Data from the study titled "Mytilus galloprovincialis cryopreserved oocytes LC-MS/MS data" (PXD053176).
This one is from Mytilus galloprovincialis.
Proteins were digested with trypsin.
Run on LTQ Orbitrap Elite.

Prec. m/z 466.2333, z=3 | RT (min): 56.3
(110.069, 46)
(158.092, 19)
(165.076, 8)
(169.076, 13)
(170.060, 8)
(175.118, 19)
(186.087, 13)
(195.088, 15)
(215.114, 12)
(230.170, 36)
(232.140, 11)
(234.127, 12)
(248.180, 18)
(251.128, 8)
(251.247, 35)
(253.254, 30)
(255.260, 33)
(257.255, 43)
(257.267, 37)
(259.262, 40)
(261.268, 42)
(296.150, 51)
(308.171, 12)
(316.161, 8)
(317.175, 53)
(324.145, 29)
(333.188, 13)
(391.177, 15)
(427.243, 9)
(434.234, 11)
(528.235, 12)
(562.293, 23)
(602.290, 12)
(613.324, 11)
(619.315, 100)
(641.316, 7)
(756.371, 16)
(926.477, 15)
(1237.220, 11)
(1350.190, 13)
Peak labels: y1 = 175.118; y2 = 232.140; y3 = 333.188; y4 = 434.234; y5 = 562.293; y6 = 619.315; y7 = 756.371; y9 = 926.477; b2 = 324.145; b4 = 528.235; b5 = 641.316; y1-NH3 = 158.092; y2-NH3 = 215.114; y3-NH3 = 316.161; y6-NH3 = 602.290; a2 = 296.150; a5 = 613.324; internal GQ = 186.087; internal HG = 195.088; internal GLH = 308.171; internal WFG = 391.177; imm. H = 110.069
First choice: HWFGLHGQTTGR (99%)
Modifications: none
Elemental formula: C63H89N21O16
Calculated monoisotopic mass: 1395.6796 Da
Precursor mass error: -1.1 ppm
Bonds covered: 10 of 11
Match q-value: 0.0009
Order taken from the database: H1-W2